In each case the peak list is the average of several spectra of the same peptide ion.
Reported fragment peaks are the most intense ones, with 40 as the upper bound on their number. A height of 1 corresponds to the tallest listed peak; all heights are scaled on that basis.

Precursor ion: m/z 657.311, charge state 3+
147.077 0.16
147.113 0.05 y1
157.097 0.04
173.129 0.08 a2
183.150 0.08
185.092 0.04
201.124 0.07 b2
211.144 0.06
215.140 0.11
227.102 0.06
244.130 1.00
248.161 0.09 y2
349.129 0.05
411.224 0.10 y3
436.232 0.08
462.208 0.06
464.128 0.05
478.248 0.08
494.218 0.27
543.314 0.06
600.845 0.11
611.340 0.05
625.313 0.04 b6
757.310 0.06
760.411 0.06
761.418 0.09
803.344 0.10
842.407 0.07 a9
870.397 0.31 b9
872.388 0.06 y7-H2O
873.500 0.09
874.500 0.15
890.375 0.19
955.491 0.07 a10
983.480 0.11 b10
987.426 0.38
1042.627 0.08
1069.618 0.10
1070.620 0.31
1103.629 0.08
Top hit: ISVMGHGMGIPSC[Carbamidomethyl]SI[Dioxidation]YTK
Confidence in the match: 0.99
Alternatives: n/a
Mods: carbamidomethylation on C13 and dioxidation on I15 | Formula: C83H136N22O27S3 | Calculated mass: 1968.9107 Da | Share of listed intensity explained: 21% | Source protein: Purine nucleoside phosphorylase DeoD-type (deoD, P0ABP8) | Protein positions: 58-75

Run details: Sample from Escherichia coli. The peptide ions were fragmented by HCD.